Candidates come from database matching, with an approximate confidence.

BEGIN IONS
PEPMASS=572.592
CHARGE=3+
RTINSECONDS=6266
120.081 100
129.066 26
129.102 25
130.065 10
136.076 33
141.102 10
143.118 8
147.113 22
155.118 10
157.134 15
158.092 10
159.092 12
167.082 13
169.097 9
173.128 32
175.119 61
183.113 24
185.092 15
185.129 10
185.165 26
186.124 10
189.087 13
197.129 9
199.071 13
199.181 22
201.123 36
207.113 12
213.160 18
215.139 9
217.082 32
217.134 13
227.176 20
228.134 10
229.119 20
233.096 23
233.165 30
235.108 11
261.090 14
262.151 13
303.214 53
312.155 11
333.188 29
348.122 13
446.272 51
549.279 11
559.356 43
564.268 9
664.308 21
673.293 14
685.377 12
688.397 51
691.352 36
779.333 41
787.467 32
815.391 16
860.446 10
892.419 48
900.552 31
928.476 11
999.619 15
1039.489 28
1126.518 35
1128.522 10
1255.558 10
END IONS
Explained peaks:
  120.08 immonium F
  175.12 y1
  303.21 y2
  892.42 y7
  779.33 y6
  201.12 b2
  1126.52 y9
  173.13 a2
  1039.49 y8
  183.11 b2-H2O
  664.31 y5
  348.12 internal SEM
  312.16 b3-H2O
  549.28 y4
  158.09 y1-NH3
  1255.56 y10
Best match: LSEMESFLDDMDKR - confident
Chemical formula: C71H114N18O27S2
Theoretical neutral mass: 1714.7542 Da
Matched intensity: 37%
Species: Dicentrarchus labrax
Neutral mass: 1714.754 Da
Order taken from the database: L1-S2, E3-M4, M11-D12

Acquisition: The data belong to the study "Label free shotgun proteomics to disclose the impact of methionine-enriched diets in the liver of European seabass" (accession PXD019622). Organism(s): Dicentrarchus labrax. Sample details: material: liver; time: 85 days of feeding. Proteins were proteolysed with trypsin. Measurements were performed with Q Exactive as the instrument.